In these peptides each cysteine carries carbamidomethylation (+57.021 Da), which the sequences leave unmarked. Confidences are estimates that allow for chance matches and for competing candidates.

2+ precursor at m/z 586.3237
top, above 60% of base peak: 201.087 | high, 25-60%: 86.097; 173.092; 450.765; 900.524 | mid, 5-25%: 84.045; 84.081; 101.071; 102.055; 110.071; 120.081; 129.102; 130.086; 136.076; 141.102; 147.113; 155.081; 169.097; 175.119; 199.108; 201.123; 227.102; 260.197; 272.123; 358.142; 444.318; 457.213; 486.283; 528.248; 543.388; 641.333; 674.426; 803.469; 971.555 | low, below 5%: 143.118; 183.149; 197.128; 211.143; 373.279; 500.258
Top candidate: AEAPEMVALLK - 99%
Modifications: none
Chemical formula: C52H90N12O16S
Monoisotopic mass: 1170.6318 Da
Intensity explained: 83%
Backbone bonds with an ion: 9 of 10
Protein: Peptidase, M14 family (MXAN_0964, Q1DDP8)
Protein positions: 174-184
Taxon: Myxococcus xanthus
Residues the ladder does not order: A1-E2
What each peak is: E-H2O immonium 84.045; K-NH3 immonium 84.081; L/I immonium 86.097; E immonium 102.055; y1-H2O 129.102; y1-NH3 130.086; AP-CO internal 141.102; y1 147.113; AP internal 169.097; a2 173.092; PE-CO internal 199.108; b2 201.087; PE internal 227.102; y2 260.197; b3 272.123; PEM internal 358.142; y3 373.279; y4 444.318; y8 2+ 450.765; PEMV internal 457.213; y9 2+ 486.283; PEMVA internal 528.248; y5 543.388; PEMVAL internal 641.333; y6 674.426; y7 803.469; y8 900.524; y9 971.555

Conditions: Sample organism: Myxococcus xanthus DK 1622. The enzyme used for digestion was trypsin. Spectra were acquired on Q Exactive.